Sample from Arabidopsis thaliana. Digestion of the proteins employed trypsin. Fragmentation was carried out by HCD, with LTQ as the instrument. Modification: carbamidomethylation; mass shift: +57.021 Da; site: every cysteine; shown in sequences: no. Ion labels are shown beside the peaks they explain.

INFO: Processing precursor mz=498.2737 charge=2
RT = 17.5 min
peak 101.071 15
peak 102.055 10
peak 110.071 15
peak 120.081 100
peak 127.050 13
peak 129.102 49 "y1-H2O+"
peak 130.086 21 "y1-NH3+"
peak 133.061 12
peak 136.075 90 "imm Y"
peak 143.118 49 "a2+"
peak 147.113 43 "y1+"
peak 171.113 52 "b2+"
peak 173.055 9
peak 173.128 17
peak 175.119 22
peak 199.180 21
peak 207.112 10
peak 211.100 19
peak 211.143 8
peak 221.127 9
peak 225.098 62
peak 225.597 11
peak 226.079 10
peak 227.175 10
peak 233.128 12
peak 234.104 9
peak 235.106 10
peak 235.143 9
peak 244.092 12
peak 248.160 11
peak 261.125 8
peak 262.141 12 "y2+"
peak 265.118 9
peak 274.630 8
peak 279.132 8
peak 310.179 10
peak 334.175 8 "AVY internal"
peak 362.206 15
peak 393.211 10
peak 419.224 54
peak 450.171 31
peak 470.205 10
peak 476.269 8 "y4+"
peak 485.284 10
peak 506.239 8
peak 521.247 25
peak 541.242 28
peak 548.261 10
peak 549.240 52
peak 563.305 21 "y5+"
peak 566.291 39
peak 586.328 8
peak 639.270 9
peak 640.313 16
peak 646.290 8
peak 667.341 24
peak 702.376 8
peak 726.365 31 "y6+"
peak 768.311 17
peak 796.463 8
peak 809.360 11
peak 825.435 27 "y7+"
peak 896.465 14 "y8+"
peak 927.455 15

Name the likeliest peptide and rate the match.
VAVYSTIDK
Estimated probability: 99%